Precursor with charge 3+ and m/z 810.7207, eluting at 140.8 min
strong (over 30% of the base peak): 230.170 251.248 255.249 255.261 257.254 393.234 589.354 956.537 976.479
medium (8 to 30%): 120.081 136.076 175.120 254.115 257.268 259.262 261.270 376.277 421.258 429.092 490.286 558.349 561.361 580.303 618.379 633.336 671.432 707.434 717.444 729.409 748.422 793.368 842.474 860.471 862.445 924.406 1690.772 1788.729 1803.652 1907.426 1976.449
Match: [TMT6plex]-YPVPSSLGC[Carbamidomethyl]TNTMC[Carbamidomethyl]PDVFR (confidence 0.99)
Modifications: a TMT 6/10/11-plex tag on the N-terminus, carbamidomethylation on C9 and carbamidomethylation on C14; Elemental formula: C102[13C]4H165N26[15N]O32S3; Theoretical neutral mass: 2429.1381 Da; Explained intensity: 32%; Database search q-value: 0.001; Order not fixed by the main ion series: P4-S6, L7-T12, P15-D16, V17-F18
What each peak is:
120.081,imm F
136.076,imm Y
175.120,y1
230.170,cleaved tag
393.234,b1
421.258,y3
490.286,b2
561.361,a3
589.354,b3
633.336,y5
793.368,y6
860.471,b6
924.406,y7
Probable co-eluting peptide: [TMT6plex]-HFGSFGNLSTYASIVGNAK[TMT6plex] [z=3] - y1 376.277, y4 618.379, y5 717.444, b6 862.445, b7 976.479

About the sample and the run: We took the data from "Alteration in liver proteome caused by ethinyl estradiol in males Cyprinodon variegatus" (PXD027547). Organism of origin: Cyprinodon variegatus. Recorded for this sample: run type: fraction series; material: liver; sex: male; TMT mix: 5 ethinyl estradiol 100 ng/L pools and 5 solvent control (DMSO) pools; time: 7 days exposure. The enzyme used for digestion was trypsin. These spectra were measured on LTQ Orbitrap Elite.